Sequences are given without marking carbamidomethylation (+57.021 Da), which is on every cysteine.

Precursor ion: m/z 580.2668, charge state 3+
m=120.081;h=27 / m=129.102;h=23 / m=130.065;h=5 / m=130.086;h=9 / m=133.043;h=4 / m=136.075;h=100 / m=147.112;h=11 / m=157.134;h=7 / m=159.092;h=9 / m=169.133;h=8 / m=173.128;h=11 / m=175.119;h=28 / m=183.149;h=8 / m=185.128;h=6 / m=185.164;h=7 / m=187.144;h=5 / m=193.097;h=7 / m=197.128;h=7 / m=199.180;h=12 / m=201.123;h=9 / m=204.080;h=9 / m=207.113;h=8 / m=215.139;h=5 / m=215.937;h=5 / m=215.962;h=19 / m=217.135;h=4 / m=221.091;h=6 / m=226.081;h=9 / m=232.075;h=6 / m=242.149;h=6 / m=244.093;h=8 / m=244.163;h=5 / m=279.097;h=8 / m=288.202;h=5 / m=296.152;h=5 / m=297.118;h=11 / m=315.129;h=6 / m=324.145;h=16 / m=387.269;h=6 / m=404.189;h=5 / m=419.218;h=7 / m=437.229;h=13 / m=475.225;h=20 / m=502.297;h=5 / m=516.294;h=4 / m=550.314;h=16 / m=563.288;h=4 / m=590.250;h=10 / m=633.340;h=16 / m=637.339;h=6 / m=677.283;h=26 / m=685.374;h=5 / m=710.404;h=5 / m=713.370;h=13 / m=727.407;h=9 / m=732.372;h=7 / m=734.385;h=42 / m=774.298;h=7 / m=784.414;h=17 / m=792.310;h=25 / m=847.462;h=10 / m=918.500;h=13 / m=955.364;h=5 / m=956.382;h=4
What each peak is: [(175.12, "y1 +R"), (404.19, "y3 +ND"), (475.23, "y4 +A"), (590.25, "y5 +D"), (677.28, "y6 +S"), (792.31, "y7 +D"), (955.36, "y8 +Y"), (324.15, "b2 +HW"), (437.23, "b3 +L"), (550.31, "b4 +L"), (713.37, "b5 +Y"), (784.41, "b6 +A"), (774.30, "y7-H2O"), (419.22, "b3-H2O"), (296.15, "a2"), (279.10, "YD internal"), (136.08, "immonium Y"), (159.09, "immonium W")]
First choice: HWLLYAYDSDANDR (very high)
PTMs: none
Formula: C78H107N21O25
Cleavages seen: 11 of 13
Measured neutral mass: 1737.779 Da
Order not shown by the fragments: H1-W2, N12-D13

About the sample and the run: For digestion, trypsin was used. Fragmentation by HCD; spectra measured on Q Exactive HF-X.